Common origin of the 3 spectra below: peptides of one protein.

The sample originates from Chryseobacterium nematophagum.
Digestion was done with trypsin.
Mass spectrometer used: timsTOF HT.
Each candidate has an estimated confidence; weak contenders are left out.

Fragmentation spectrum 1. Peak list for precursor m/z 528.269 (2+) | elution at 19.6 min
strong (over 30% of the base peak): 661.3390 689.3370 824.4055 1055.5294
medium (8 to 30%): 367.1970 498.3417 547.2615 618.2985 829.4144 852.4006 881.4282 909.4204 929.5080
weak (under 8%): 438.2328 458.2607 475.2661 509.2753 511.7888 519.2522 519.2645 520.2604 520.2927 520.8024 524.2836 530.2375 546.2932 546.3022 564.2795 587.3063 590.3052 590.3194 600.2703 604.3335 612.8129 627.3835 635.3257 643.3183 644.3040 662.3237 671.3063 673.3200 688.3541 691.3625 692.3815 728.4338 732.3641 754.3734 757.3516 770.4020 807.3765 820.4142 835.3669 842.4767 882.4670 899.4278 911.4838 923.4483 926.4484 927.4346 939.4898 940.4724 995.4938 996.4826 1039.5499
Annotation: 367.20 is y3, 438.23 is y4, 509.28 is y5, 519.26 is p-18^2, 530.24 is b4-17, 547.26 is b4, 590.31 is a5, 618.30 is b5, 661.34 is a6, 689.34 is b6, 824.41 is a7, 835.37 is b7-17, 852.40 is b7, 881.43 is a8, 899.43 is y8, 909.42 is b8, 1055.53 is p
Ranking: {"RNFEAAYGK": "very strong, 99%"}

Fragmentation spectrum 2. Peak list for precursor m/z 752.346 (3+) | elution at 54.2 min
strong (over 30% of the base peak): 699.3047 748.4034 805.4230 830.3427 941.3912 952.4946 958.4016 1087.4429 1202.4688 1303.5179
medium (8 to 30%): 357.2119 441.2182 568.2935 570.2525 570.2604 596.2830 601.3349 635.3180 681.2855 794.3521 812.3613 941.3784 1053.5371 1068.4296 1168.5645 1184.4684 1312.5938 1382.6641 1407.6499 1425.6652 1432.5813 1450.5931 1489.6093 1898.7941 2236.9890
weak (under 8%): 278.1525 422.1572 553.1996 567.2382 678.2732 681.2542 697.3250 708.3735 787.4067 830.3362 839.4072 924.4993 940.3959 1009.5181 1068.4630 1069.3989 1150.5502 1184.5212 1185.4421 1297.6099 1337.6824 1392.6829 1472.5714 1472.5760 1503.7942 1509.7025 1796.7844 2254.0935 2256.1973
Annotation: 278.15 is y2, 357.21 is b3, 422.16 is int EEY, 441.22 is y3, 553.20 is int MEEY, 570.26 is y4, 596.28 is int PFFGF, 601.33 is b5, 681.29 is y5-18, 699.30 is y5, 748.40 is b6, 787.41 is b7-18, 805.42 is b7, 830.34 is y6, 924.50 is a8, 940.40 is y7-18, 941.38 is y7-17, 941.39 is y15-17^2, 952.49 is b8, 958.40 is y7, 1053.54 is b9, 1087.44 is y8, 1150.55 is b10-18, 1168.56 is b10, 1184.47 is y9-18, 1185.44 is y9-17, 1202.47 is y9, 1297.61 is b11, 1303.52 is y10, 1407.65 is b12-18, 1425.67 is b12, 1432.58 is y11-18, 1450.59 is y11, 1489.61 is y12-18, 1796.78 is b15-18, 1898.79 is y15
Ranking: {"KDIPFFGFTDEQMEEYMK": "very strong, 99%"}

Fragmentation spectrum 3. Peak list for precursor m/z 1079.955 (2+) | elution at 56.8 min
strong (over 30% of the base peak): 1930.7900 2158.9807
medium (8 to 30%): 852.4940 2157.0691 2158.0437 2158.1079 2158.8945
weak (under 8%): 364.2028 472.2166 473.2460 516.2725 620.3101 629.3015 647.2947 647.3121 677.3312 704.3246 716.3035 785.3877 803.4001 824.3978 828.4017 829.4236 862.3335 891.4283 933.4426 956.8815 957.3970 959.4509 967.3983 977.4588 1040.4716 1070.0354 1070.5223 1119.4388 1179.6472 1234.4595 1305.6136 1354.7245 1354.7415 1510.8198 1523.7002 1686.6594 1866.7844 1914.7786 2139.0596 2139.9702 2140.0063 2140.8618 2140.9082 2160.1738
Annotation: 473.25 is b4, 620.31 is b5, 677.33 is b6, 824.40 is b7, 862.33 is y6, 956.88 is y15-18^2, 957.40 is y15-17^2, 1040.47 is b9, 1119.44 is y8, 1234.46 is y9, 1686.66 is y13, 1866.78 is y15-64, 1930.79 is y15, 2158.89 is p
Ranking: {"DIPFFGFTDEQM[Oxidation]EEYM[Oxidation]K": "very strong, 99%"}
Likely also present: STLDVMGVSSPMVPDGVLVPR [z=2] - 647.31 is b6, 704.32 is b7, 803.40 is b8, 852.49 is y8, 977.46 is b10

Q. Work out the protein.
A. Uncharacterized protein (D1632_08645, A0A3M7LDV1).

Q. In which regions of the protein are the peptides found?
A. KDIPFFGFTDEQMEEYMK (48-65), DIPFFGFTDEQMEEYMK (49-65), RNFEAAYGK (69-77).

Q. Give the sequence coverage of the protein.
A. 35% of the sequence (27 out of 77 residues).